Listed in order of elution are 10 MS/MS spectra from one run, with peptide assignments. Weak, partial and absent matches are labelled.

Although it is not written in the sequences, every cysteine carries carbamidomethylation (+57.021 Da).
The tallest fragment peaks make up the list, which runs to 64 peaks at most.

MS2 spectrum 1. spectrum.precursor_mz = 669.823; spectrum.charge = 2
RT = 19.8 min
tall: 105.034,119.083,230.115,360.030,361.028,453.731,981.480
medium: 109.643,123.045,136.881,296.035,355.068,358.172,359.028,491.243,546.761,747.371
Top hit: TQQPHEETVNR
Posterior probability: 0.90
Other candidates: none in contention
Peak identities:
b2: 230.115
b3: 358.172
y8++: 491.243
y9-NH3++: 546.761
y6: 747.371
y8: 981.480

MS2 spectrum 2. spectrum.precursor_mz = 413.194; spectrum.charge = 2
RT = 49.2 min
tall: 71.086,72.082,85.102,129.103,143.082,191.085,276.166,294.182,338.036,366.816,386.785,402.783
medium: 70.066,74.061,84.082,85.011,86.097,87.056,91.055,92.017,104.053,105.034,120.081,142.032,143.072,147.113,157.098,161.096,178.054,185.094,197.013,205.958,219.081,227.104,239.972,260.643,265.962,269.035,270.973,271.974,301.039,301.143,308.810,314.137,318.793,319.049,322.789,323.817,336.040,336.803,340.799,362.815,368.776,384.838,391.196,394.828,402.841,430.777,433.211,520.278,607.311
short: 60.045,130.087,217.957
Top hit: SMSPEFK
Posterior probability: 0.90
Other candidates: none in contention
Peak identities:
a1: 60.045
Imm-P: 70.066
Imm-K-NH3: 84.082
Imm-M: 104.053
Imm-F: 120.081
y1-H2O: 129.103
y1-NH3: 130.087
y1: 147.113
a2: 191.085
b2: 219.081
y4++: 260.643
y2: 294.182
y4: 520.278
y5: 607.311

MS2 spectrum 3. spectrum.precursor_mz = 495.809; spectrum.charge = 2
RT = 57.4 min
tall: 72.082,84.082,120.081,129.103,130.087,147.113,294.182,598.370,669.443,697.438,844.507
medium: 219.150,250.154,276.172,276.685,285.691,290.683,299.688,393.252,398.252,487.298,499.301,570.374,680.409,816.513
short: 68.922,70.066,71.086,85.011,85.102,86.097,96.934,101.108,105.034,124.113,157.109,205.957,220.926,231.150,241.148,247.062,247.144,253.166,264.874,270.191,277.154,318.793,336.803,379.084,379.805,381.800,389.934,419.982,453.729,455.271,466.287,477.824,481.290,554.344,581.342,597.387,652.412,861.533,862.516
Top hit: RLQTVVFK
Posterior probability: 0.99
Other candidates: none in contention
Peak identities:
Imm-V: 72.082
Imm-K-NH3: 84.082
Imm-L/I: 86.097
Imm-K: 101.108
Imm-F: 120.081
y1-H2O: 129.103
y1-NH3: 130.087
y1: 147.113
int. VF-CO: 219.150
b4-H2O++: 241.148
int. VF: 247.144
b4++: 250.154
b2-NH3: 253.166
b2: 270.191
y2-H2O: 276.172
y2-NH3: 277.154
b5-H2O++: 290.683
y2: 294.182
b5++: 299.688
y3: 393.252
b3: 398.252
b4-H2O: 481.290
parent-NH3++: 487.298
b4: 499.301
a5: 570.374
b5-NH3: 581.342
b5: 598.370
a6: 669.443
b6-NH3: 680.409
b6: 697.438
a7: 816.513
b7: 844.507

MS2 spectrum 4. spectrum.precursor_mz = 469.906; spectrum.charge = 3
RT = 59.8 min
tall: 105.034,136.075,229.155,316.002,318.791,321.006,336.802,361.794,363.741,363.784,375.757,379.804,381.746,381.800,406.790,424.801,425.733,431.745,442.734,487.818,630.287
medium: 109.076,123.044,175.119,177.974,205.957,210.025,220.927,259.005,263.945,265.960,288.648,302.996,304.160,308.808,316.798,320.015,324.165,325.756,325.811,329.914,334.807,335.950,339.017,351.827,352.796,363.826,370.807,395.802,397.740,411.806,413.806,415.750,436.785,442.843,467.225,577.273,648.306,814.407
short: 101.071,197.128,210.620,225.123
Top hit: QLSHQALYYER
Posterior probability: 0.90
Other candidates: none in contention
Protein: Uncharacterized protein (Tc00.1047053507949.50, Q4DS13)
Peak identities:
a1: 101.071
Imm-Y: 136.075
y1: 175.119
b2-NH3: 225.123
b5-H2O++: 288.648
y2: 304.160
b6-H2O++: 324.165
y3: 467.225
b5-NH3: 577.273
y4: 630.287
b6-NH3: 648.306
y6: 814.407

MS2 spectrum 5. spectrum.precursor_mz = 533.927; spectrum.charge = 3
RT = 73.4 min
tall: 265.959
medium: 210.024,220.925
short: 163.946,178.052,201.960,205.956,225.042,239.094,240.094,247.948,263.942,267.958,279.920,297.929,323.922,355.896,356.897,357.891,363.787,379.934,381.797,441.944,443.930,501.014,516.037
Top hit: LEETNKSEEFFAR
Posterior probability: 0.60
Other candidates: none in contention
Peak identities: nothing assigned

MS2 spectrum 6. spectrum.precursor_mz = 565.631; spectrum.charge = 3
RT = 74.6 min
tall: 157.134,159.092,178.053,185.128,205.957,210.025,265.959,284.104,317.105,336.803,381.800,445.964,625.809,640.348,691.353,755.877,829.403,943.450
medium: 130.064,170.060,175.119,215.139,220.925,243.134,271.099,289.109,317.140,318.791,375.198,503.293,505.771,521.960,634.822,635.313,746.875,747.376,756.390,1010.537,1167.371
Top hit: AIELEELEQHKAER
Posterior probability: 0.99
Other candidates: none in contention
Peak identities:
a2: 157.134
y1: 175.119
b2: 185.128
y3: 375.198
y4: 503.293
y8++: 505.771
y10-H2O++: 625.809
y5: 640.348
y11++: 691.353
y12-H2O++: 746.875
y12-H2O++ M+1: 747.376
y12++: 755.877
y8: 1010.537

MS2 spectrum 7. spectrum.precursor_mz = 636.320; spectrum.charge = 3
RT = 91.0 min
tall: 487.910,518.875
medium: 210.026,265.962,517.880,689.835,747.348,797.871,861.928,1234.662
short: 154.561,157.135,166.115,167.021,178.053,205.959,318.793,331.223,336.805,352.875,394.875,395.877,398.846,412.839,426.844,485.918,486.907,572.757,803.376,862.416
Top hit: ALKTDSLGQWTEMDRR
Posterior probability: 0.90
Other candidates: none in contention
Protein: Translation initiation factor, putative (Tc00.1047053511303.60, Q4DSL1)
Peak identities:
a2: 157.135
y2++: 166.115
y2: 331.223
y11++: 689.835
y12++: 747.348
y13++: 797.871
y14++: 861.928

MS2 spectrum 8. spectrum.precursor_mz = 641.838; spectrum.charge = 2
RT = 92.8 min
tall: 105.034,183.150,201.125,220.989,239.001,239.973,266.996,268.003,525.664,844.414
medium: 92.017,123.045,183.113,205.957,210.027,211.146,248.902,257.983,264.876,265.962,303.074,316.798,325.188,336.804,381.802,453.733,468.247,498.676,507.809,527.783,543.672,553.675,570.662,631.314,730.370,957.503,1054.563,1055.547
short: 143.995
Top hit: EVPLNVYTYGK
Posterior probability: 0.90
Other candidates: none in contention
Protein: Uncharacterized protein (Tc00.1047053511391.170, Q4DU58)
Peak identities:
a2: 201.125
y4: 468.247
y9++: 527.783
y5: 631.314
y6: 730.370
y7: 844.414
y8: 957.503
y9: 1054.563

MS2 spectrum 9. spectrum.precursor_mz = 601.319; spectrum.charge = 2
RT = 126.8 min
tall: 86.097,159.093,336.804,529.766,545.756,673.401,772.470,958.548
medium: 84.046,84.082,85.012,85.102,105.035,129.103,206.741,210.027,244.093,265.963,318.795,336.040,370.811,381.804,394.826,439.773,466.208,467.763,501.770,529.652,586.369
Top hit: ENWVSLIQGR
Posterior probability: 0.90
Other candidates: none in contention
Peak identities:
Imm-E-H2O: 84.046
Imm-L/I: 86.097
Imm-W: 159.093
b2: 244.093
y5: 586.369
y6: 673.401
y7: 772.470
y8: 958.548

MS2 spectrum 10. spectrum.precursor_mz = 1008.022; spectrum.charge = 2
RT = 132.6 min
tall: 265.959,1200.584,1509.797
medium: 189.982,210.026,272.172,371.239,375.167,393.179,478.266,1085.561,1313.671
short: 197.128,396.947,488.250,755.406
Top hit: GTSFLPVIDTAENEAVVPR
Posterior probability: 0.90
Other candidates: none in contention
Protein: 2-oxoglutarate dehydrogenase subunit, putative (Tc00.1047053503793.10, Q4CMR4)
Peak identities:
int. PV: 197.128
y2: 272.172
y3: 371.239
b4-H2O: 375.167
b4: 393.179
b5-H2O: 488.250
y14++: 755.406
y10: 1085.561
y11: 1200.584
y12: 1313.671
y14: 1509.797

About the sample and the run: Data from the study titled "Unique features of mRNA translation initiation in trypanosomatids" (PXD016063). Species in the dataset: Leishmania tarentolae and Trypanosoma cruzi strain CL Brener. The study determines the cryo-EM structure of the 43S pre-initiation complex from Trypanosoma cruzi and compares features with mammals. Mass spectrometry identified the protein composition of purified initiation complexes, including a kinetoplastid-specific DDX60-like helicase. The digest was prepared with trypsin. Instrument: Q Exactive.